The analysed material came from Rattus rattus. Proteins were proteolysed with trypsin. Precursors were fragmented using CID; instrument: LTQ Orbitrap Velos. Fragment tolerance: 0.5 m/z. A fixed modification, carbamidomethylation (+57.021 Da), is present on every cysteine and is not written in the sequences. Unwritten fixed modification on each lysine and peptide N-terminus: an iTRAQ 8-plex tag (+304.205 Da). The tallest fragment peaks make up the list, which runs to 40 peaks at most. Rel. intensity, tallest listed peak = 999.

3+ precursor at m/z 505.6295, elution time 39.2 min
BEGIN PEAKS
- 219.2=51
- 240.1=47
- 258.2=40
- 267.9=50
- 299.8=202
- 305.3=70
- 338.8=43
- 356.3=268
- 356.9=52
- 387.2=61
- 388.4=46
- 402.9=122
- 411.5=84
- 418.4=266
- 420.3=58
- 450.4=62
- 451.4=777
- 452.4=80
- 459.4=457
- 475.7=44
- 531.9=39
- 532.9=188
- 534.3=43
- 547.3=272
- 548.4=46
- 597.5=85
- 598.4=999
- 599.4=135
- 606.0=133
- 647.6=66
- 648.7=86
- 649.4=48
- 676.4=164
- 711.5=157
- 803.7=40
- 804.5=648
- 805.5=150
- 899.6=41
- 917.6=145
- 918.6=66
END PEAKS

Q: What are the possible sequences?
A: LEEQLM(ox)K
ID confidence: 99%
Other contenders: none found

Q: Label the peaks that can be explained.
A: 299.8 is y2^2+, 356.3 is y3^2+, 402.9 is b4^2+, 418.4 is b1, 420.3 is y4^2+, 450.4 is b5-H2O^2+, 451.4 is y1, 452.4 is y1 M+1, 459.4 is b5^2+, 532.9 is b6^2+, 547.3 is b2, 548.4 is b2 M+1, 598.4 is y2, 599.4 is y2 M+1, 676.4 is b3, 711.5 is y3, 804.5 is b4, 805.5 is b4 M+1, 899.6 is b5-H2O, 917.6 is b5, 918.6 is b5 M+1

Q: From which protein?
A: DNA topoisomerase 1 (Top1, Q9WUL0, Rattus norvegicus), residues 696 to 702.